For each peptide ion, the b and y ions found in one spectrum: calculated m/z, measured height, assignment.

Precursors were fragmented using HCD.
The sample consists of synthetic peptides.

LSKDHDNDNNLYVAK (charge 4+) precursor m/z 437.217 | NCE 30
1) m/z=147.113 | abundance=57 | id=y1
2) m/z=159.113 | abundance=3 | id=y3(2+)
3) m/z=201.123 | abundance=15 | id=b2
4) m/z=218.150 | abundance=91 | id=y2
5) m/z=240.644 | abundance=5 | id=y4(2+)
6) m/z=297.186 | abundance=1 | id=y5(2+)
7) m/z=317.218 | abundance=59 | id=y3
8) m/z=348.669 | abundance=2 | id=b6(2+)
9) m/z=405.691 | abundance=2 | id=b7(2+)
10) m/z=444.245 | abundance=1 | id=b4
11) m/z=463.204 | abundance=21 | id=b8(2+)
12) m/z=480.282 | abundance=100 | id=y4
13) m/z=520.226 | abundance=39 | id=b9(2+)
14) m/z=577.247 | abundance=51 | id=b10(2+)
15) m/z=581.304 | abundance=5 | id=b5
16) m/z=593.366 | abundance=8 | id=y5
17) m/z=633.789 | abundance=3 | id=b11(2+)
18) m/z=696.331 | abundance=6 | id=b6
19) m/z=810.374 | abundance=2 | id=b7
20) m/z=925.401 | abundance=6 | id=b8
21) m/z=1039.444 | abundance=7 | id=b9

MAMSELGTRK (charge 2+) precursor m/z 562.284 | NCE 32
1) m/z=147.113 | abundance=8 | id=y1
2) m/z=203.085 | abundance=98 | id=b2
3) m/z=287.687 | abundance=1 | id=y5(2+)
4) m/z=303.214 | abundance=3 | id=y2
5) m/z=334.125 | abundance=14 | id=b3
6) m/z=352.208 | abundance=3 | id=y6(2+)
7) m/z=395.725 | abundance=18 | id=y7(2+)
8) m/z=404.262 | abundance=7 | id=y3
9) m/z=421.157 | abundance=5 | id=b4
10) m/z=461.245 | abundance=33 | id=y8(2+)
11) m/z=461.283 | abundance=33 | id=y4
12) m/z=496.763 | abundance=37 | id=y9(2+)
13) m/z=550.200 | abundance=4 | id=b5
14) m/z=574.367 | abundance=53 | id=y5
15) m/z=703.410 | abundance=33 | id=y6
16) m/z=790.442 | abundance=100 | id=y7
17) m/z=921.482 | abundance=69 | id=y8
18) m/z=977.454 | abundance=2 | id=b9
19) m/z=992.519 | abundance=31 | id=y9

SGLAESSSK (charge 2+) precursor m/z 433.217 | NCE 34
1) m/z=145.061 | abundance=6 | id=b2
2) m/z=147.113 | abundance=59 | id=y1
3) m/z=234.145 | abundance=7 | id=y2
4) m/z=258.145 | abundance=100 | id=b3
5) m/z=269.129 | abundance=38 | id=y5(2+)
6) m/z=321.177 | abundance=7 | id=y3
7) m/z=329.182 | abundance=4 | id=b4
8) m/z=408.209 | abundance=15 | id=y4
9) m/z=537.251 | abundance=13 | id=y5
10) m/z=608.289 | abundance=32 | id=y6
11) m/z=721.373 | abundance=5 | id=y7
12) m/z=778.394 | abundance=3 | id=y8

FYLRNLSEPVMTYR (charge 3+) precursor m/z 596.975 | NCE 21
1) m/z=175.119 | abundance=2 | id=y1
2) m/z=285.639 | abundance=1 | id=y4(2+)
3) m/z=311.139 | abundance=6 | id=b2
4) m/z=338.182 | abundance=1 | id=y2
5) m/z=383.699 | abundance=100 | id=y6(2+)
6) m/z=404.229 | abundance=4 | id=b6(2+)
7) m/z=439.230 | abundance=10 | id=y3
8) m/z=447.745 | abundance=6 | id=b7(2+)
9) m/z=512.267 | abundance=19 | id=b8(2+)
10) m/z=560.793 | abundance=13 | id=b9(2+)
11) m/z=570.270 | abundance=28 | id=y4
12) m/z=610.327 | abundance=6 | id=b10(2+)
13) m/z=669.339 | abundance=7 | id=y5
14) m/z=683.351 | abundance=2 | id=y11(2+)
15) m/z=694.367 | abundance=1 | id=b5
16) m/z=739.893 | abundance=20 | id=y12(2+)
17) m/z=766.392 | abundance=63 | id=y6
18) m/z=807.451 | abundance=6 | id=b6
19) m/z=821.424 | abundance=5 | id=y13(2+)
20) m/z=894.483 | abundance=8 | id=b7
21) m/z=895.434 | abundance=9 | id=y7
22) m/z=982.466 | abundance=4 | id=y8
23) m/z=1023.526 | abundance=51 | id=b8

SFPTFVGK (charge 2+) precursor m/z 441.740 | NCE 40
1) m/z=147.113 | abundance=34 | id=y1
2) m/z=204.134 | abundance=100 | id=y2
3) m/z=235.108 | abundance=15 | id=b2
4) m/z=303.203 | abundance=69 | id=y3
5) m/z=324.689 | abundance=28 | id=y6(2+)
6) m/z=450.271 | abundance=45 | id=y4
7) m/z=551.319 | abundance=52 | id=y5
8) m/z=648.372 | abundance=42 | id=y6

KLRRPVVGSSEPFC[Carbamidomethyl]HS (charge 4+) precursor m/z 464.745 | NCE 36
1) m/z=106.050 | abundance=11 | id=y1
2) m/z=242.186 | abundance=1 | id=b2
3) m/z=243.109 | abundance=48 | id=y2
4) m/z=250.841 | abundance=1 | id=b6(3+)
5) m/z=275.608 | abundance=1 | id=y4(2+)
6) m/z=277.698 | abundance=1 | id=b4(2+)
7) m/z=283.864 | abundance=1 | id=b7(3+)
8) m/z=302.871 | abundance=1 | id=b8(3+)
9) m/z=324.134 | abundance=83 | id=y5(2+)
10) m/z=375.758 | abundance=3 | id=b6(2+)
11) m/z=398.287 | abundance=1 | id=b3
12) m/z=403.139 | abundance=36 | id=y3
13) m/z=425.293 | abundance=2 | id=b7(2+)
14) m/z=453.803 | abundance=16 | id=b8(2+)
15) m/z=497.319 | abundance=28 | id=b9(2+)
16) m/z=540.835 | abundance=69 | id=b10(2+)
17) m/z=550.208 | abundance=35 | id=y4
18) m/z=554.389 | abundance=2 | id=b4
19) m/z=605.357 | abundance=100 | id=b11(2+)
20) m/z=647.261 | abundance=46 | id=y5
21) m/z=653.883 | abundance=2 | id=b12(2+)

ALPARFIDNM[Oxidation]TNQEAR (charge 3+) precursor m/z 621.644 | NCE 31
1) m/z=175.119 | abundance=6 | id=y1
2) m/z=185.128 | abundance=21 | id=b2
3) m/z=246.156 | abundance=11 | id=y2
4) m/z=375.199 | abundance=6 | id=y3
5) m/z=503.257 | abundance=11 | id=y4
6) m/z=617.300 | abundance=17 | id=y5
7) m/z=718.348 | abundance=21 | id=y6
8) m/z=791.376 | abundance=3 | id=y13(2+)
9) m/z=809.388 | abundance=2 | id=b14(2+)
10) m/z=839.902 | abundance=100 | id=y14(2+)
11) m/z=884.499 | abundance=2 | id=b8
12) m/z=979.426 | abundance=5 | id=y8

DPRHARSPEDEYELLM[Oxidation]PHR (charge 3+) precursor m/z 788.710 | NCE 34
1) m/z=175.119 | abundance=32 | id=y1
2) m/z=205.119 | abundance=1 | id=y3(2+)
3) m/z=312.178 | abundance=2 | id=y2
4) m/z=409.231 | abundance=20 | id=y3
5) m/z=523.760 | abundance=100 | id=b9(2+)
6) m/z=556.266 | abundance=4 | id=y4
7) m/z=581.273 | abundance=2 | id=b10(2+)
8) m/z=669.350 | abundance=4 | id=y5
9) m/z=911.477 | abundance=4 | id=y7
10) m/z=929.941 | abundance=2 | id=y15(2+)
11) m/z=998.471 | abundance=6 | id=y16(2+)
12) m/z=1046.513 | abundance=3 | id=b9
13) m/z=1074.540 | abundance=3 | id=y8
14) m/z=1203.583 | abundance=7 | id=y9

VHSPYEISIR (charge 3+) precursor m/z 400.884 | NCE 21
1) m/z=175.119 | abundance=11 | id=y1
2) m/z=188.121 | abundance=3 | id=y3(2+)
3) m/z=237.135 | abundance=6 | id=b2
4) m/z=244.663 | abundance=14 | id=y4(2+)
5) m/z=288.203 | abundance=9 | id=y2
6) m/z=292.645 | abundance=2 | id=b5(2+)
7) m/z=309.184 | abundance=2 | id=y5(2+)
8) m/z=324.167 | abundance=13 | id=b3
9) m/z=357.166 | abundance=11 | id=b6(2+)
10) m/z=375.235 | abundance=100 | id=y3
11) m/z=421.219 | abundance=5 | id=b4
12) m/z=457.224 | abundance=2 | id=b8(2+)
13) m/z=488.319 | abundance=65 | id=y4
14) m/z=584.283 | abundance=32 | id=b5
15) m/z=617.362 | abundance=23 | id=y5
16) m/z=713.325 | abundance=45 | id=b6
17) m/z=826.409 | abundance=1 | id=b7

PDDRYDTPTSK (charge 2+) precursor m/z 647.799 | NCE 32
1) m/z=147.113 | abundance=19 | id=y1
2) m/z=234.145 | abundance=39 | id=y2
3) m/z=328.114 | abundance=3 | id=b3
4) m/z=335.193 | abundance=3 | id=y3
5) m/z=432.180 | abundance=3 | id=b7(2+)
6) m/z=432.245 | abundance=25 | id=y4
7) m/z=480.707 | abundance=3 | id=b8(2+)
8) m/z=484.246 | abundance=13 | id=y8(2+)
9) m/z=531.230 | abundance=3 | id=b9(2+)
10) m/z=533.293 | abundance=29 | id=y5
11) m/z=541.759 | abundance=100 | id=y9(2+)
12) m/z=762.305 | abundance=48 | id=b6
13) m/z=863.353 | abundance=29 | id=b7
14) m/z=1061.453 | abundance=21 | id=b9
15) m/z=1148.485 | abundance=12 | id=b10

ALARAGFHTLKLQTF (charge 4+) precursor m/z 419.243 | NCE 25
1) m/z=166.086 | abundance=27 | id=y1
2) m/z=185.128 | abundance=11 | id=b2
3) m/z=206.637 | abundance=1 | id=b4(2+)
4) m/z=267.134 | abundance=17 | id=y2
5) m/z=395.193 | abundance=1 | id=y3
6) m/z=412.730 | abundance=3 | id=b8(2+)
7) m/z=425.755 | abundance=1 | id=y7(2+)
8) m/z=427.259 | abundance=3 | id=b12(3+)
9) m/z=463.254 | abundance=4 | id=b9(2+)
10) m/z=469.945 | abundance=1 | id=b13(3+)
11) m/z=473.602 | abundance=1 | id=y12(3+)
12) m/z=494.285 | abundance=6 | id=y8(2+)
13) m/z=497.281 | abundance=100 | id=y13(3+)
14) m/z=503.628 | abundance=2 | id=b14(3+)
15) m/z=508.277 | abundance=1 | id=y4
16) m/z=519.796 | abundance=3 | id=b10(2+)
17) m/z=534.975 | abundance=62 | id=y14(3+)
18) m/z=540.325 | abundance=1 | id=b6
19) m/z=583.843 | abundance=1 | id=b11(2+)
20) m/z=636.372 | abundance=4 | id=y5
21) m/z=687.394 | abundance=2 | id=b7
22) m/z=749.456 | abundance=5 | id=y6
23) m/z=850.503 | abundance=6 | id=y7
24) m/z=1038.584 | abundance=1 | id=b10

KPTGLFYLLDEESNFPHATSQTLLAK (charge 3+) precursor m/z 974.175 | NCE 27
1) m/z=147.113 | abundance=33 | id=y1
2) m/z=218.150 | abundance=43 | id=y2
3) m/z=226.155 | abundance=31 | id=b2
4) m/z=331.234 | abundance=25 | id=y3
5) m/z=384.224 | abundance=10 | id=b4
6) m/z=497.308 | abundance=23 | id=b5
7) m/z=535.304 | abundance=13 | id=y10(2+)
8) m/z=545.366 | abundance=9 | id=y5
9) m/z=574.821 | abundance=8 | id=b10(2+)
10) m/z=583.830 | abundance=100 | id=y11(2+)
11) m/z=644.377 | abundance=11 | id=b6
12) m/z=657.364 | abundance=14 | id=y12(2+)
13) m/z=703.864 | abundance=13 | id=b12(2+)
14) m/z=714.386 | abundance=9 | id=y13(2+)
15) m/z=747.380 | abundance=9 | id=b13(2+)
16) m/z=757.902 | abundance=21 | id=y14(2+)
17) m/z=760.456 | abundance=8 | id=y7
18) m/z=804.401 | abundance=16 | id=b14(2+)
19) m/z=807.440 | abundance=18 | id=b7
20) m/z=822.423 | abundance=17 | id=y15(2+)
21) m/z=861.504 | abundance=21 | id=y8
22) m/z=877.935 | abundance=49 | id=b15(2+)
23) m/z=886.944 | abundance=18 | id=y16(2+)
24) m/z=926.462 | abundance=13 | id=b16(2+)
25) m/z=944.458 | abundance=17 | id=y17(2+)
26) m/z=994.991 | abundance=13 | id=b17(2+)
27) m/z=1001.000 | abundance=15 | id=y18(2+)
28) m/z=1030.510 | abundance=15 | id=b18(2+)
29) m/z=1057.542 | abundance=21 | id=y19(2+)
30) m/z=1139.073 | abundance=14 | id=y20(2+)
31) m/z=1148.635 | abundance=12 | id=b10
32) m/z=1166.653 | abundance=78 | id=y11
33) m/z=1212.608 | abundance=18 | id=y21(2+)
34) m/z=1239.103 | abundance=14 | id=b22(2+)
35) m/z=1277.678 | abundance=12 | id=b11
36) m/z=1295.645 | abundance=26 | id=b23(2+)
37) m/z=1348.184 | abundance=20 | id=y24(2+)
38) m/z=1352.187 | abundance=13 | id=b24(2+)
39) m/z=1607.795 | abundance=14 | id=b14
40) m/z=1754.864 | abundance=21 | id=b15